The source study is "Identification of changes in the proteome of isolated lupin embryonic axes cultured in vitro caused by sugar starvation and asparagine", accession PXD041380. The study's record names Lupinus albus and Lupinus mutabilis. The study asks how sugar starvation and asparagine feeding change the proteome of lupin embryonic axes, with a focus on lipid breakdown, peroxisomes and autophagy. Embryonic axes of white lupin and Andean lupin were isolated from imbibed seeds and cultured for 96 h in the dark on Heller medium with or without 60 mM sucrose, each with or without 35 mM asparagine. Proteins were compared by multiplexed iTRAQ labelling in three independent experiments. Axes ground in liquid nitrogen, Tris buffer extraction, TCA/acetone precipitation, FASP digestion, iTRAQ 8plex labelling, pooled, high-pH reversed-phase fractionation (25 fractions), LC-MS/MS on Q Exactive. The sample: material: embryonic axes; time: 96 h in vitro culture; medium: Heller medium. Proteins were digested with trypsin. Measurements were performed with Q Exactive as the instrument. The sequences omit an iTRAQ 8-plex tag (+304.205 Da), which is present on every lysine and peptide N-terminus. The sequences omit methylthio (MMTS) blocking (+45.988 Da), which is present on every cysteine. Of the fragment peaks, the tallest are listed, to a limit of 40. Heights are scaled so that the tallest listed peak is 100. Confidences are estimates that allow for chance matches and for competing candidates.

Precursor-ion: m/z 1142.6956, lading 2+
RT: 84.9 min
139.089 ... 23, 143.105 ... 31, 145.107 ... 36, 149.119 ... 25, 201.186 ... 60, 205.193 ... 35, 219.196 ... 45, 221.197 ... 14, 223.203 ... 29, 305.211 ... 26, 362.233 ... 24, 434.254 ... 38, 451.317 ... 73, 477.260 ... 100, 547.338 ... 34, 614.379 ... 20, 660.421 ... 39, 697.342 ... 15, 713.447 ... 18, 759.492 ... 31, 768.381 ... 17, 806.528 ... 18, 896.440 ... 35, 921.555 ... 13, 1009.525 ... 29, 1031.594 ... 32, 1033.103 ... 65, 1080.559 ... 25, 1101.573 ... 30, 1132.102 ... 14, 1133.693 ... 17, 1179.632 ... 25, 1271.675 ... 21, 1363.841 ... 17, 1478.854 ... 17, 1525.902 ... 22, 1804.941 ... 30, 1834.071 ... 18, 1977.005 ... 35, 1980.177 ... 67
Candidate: ELLVGKDDELLK
How sure: 99%
Monoisotopic mass: 2283.3818 Da; Bond coverage: 7 of 11; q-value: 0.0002; Observed mass: 2283.377 Da
Explained peaks: 451.317: y1, 660.421: b3, 434.254: b1, 547.338: b2, 759.492: b4, 305.211: cleaved tag, 1525.902: y8, 1834.071: b11, 806.528: y4, 1478.854: b8, 1133.693: parent-H2O 2+, 1363.841: b7, 921.555: y5